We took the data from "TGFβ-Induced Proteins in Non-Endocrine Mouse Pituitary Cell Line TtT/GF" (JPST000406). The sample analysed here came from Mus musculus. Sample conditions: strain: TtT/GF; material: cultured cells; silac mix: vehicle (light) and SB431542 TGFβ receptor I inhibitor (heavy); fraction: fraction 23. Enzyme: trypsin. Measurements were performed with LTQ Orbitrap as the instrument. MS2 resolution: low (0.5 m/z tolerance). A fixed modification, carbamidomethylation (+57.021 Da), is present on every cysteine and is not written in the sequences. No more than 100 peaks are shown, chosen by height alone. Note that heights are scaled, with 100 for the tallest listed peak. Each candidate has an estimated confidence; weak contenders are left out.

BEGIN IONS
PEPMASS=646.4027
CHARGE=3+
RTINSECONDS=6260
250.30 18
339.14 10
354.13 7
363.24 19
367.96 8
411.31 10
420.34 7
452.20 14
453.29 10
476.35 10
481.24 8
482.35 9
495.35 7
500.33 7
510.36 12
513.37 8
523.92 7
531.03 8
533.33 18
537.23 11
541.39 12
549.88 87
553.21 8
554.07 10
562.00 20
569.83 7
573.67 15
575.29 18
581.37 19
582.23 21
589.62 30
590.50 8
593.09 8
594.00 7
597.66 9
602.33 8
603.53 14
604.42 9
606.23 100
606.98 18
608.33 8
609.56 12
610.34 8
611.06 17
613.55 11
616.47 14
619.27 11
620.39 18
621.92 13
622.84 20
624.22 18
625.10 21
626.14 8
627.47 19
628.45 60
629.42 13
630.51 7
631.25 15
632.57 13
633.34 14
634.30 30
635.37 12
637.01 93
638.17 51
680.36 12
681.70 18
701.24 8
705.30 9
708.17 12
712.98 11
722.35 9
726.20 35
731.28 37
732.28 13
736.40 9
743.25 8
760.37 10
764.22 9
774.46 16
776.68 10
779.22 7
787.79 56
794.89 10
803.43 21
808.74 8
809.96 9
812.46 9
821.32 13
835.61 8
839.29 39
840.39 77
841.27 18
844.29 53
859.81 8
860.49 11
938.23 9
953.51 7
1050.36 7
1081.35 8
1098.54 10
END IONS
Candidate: VTIAQGGVLPNIQAVLLPK[Label:13C(6)] 99%
Mods: a heavy SILAC label on K19 | Chemical formula: C83[13C]6H155N23O24 | Monoisotopic mass: 1936.1817 Da | Backbone bonds with an ion: 10 of 18 | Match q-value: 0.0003 | Precursor neutral mass: 1936.186 Da | Order not fixed by the main ion series: V1-I3, A4-Q5, P10-I12, Q13-A14, P18-K19
Peak annotations:
| m/z | ion |
|---|---|
| 250.30 | y(2) |
| 363.24 | y(3) |
| 476.35 | y(4) |
| 575.29 | y(5) |
| 774.46 | y(7) |
| 1098.54 | y(10) |
| 549.88 | y(10)^2 |
| 606.23 | y(11)^2 |
| 712.98 | y(14)^2 |
| 812.46 | y(16)^2 |
| 513.37 | b(5) |
| 627.47 | b(7) |
| 726.20 | b(8) |
| 839.29 | b(9) |
| 420.34 | b(9)^2 |
| 582.23 | b(12)^2 |
| 731.28 | b(15)^2 |
| 787.79 | b(16)^2 |
| 844.29 | b(17)^2 |
| 628.45 | y(6)-H2O |
| 495.35 | b(5)-H2O |
| 629.42 | y(6)-H2O iso1 |